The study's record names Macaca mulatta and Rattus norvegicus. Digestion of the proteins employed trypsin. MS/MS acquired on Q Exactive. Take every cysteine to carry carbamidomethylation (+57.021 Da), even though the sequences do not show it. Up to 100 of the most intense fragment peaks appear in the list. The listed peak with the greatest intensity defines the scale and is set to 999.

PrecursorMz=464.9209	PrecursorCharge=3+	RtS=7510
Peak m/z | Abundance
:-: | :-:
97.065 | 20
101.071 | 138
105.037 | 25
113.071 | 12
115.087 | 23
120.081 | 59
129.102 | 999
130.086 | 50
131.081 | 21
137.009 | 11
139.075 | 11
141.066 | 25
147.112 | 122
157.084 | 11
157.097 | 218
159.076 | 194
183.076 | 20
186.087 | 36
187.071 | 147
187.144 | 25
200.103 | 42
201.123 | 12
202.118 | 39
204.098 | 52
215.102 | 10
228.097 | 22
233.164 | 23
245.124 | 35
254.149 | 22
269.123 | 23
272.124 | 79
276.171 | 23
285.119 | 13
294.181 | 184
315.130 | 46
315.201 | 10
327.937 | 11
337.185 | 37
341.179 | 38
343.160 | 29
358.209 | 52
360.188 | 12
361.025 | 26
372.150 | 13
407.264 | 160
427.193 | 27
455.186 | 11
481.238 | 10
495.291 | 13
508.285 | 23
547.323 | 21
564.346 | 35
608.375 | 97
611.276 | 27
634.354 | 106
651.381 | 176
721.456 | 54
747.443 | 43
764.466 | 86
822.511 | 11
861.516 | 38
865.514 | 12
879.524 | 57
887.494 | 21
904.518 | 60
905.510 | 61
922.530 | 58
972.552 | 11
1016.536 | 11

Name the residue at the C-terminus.
The residue is lysine (K).

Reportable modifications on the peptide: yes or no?
Yes, specifically citrullination on R10.

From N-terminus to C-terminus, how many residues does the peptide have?
It contains 13 residues.

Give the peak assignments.
immonium Q 101.07, immonium F 120.08, a2 129.10, y1-NH3 130.09, GT-CO internal 131.08, GT-H2O internal 141.07, y1 147.11, b2 157.10, GT internal 159.08, QG internal 186.09, DA internal 187.07, AQ internal 200.10, LS internal 201.12, VD internal 215.10, SR[Deamidated] internal 245.12, b3 272.12, y2-H2O 276.17, y2 294.18, DAQ internal 315.13, b4 343.16, LSR[Deamidated] internal 358.21, DAQG internal 372.15, y3 407.26, y4-NH3 547.32, y4 564.35, b7-H2O 611.28, y5-NH3 634.35, y5 651.38, y6-NH3 747.44, y6 764.47, y7 865.51, y8-H2O 904.52, y8-NH3 905.51, y8 922.53

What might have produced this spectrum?
GVDAQGTLSR[Deamidated]IFK
Probability correct: 90%

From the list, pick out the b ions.
b2, b3 and b4.

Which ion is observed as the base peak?
m/z 129.102 represents a2, namely the first 2 residues (GV), charge 1+, minus CO.

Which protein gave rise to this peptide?
Myelin basic protein (EGK_09789, A0A8J8YSG1, Macaca mulatta), residues 277 to 289; the same sequence is also encoded elsewhere (other genes: 1).